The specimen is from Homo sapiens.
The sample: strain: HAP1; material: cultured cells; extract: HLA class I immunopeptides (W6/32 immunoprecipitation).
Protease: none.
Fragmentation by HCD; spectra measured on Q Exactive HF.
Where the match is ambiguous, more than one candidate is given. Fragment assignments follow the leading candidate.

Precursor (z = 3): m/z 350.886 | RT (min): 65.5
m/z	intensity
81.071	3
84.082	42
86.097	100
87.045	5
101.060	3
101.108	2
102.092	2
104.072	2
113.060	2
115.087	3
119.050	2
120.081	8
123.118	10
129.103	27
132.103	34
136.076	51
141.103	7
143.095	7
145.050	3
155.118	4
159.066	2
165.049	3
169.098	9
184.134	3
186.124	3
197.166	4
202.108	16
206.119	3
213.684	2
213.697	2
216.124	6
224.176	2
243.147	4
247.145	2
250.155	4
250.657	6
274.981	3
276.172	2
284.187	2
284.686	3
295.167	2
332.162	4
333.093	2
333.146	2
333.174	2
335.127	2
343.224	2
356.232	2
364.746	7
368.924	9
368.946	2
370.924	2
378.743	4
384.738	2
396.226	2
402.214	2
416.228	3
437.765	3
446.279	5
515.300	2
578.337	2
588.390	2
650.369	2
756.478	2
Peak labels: 132.103 y1 +I, 295.167 y2 +Y, 588.390 b5, 343.224 b6(2+) +P, 756.478 b7 +A, 378.743 b7(2+), 224.176 b2-H2O, 186.124 b3-H2O(2+), 101.108 a1, 141.103 int. AP-CO, 169.098 int. AP, 276.172 int. FK, 332.162 int. PAY, 84.082 imm(K-NH3), 86.097 imm(L/I), 120.081 imm(F), 136.076 imm(Y)
Best match: KLFKAPAYI
Probability correct: 95%
Modified residues: none | Elemental formula: C53H83N11O11 | Calculated monoisotopic mass: 1049.6274 Da | Protein's organism: Homo sapiens | Order not fixed by the main ion series: K1-A5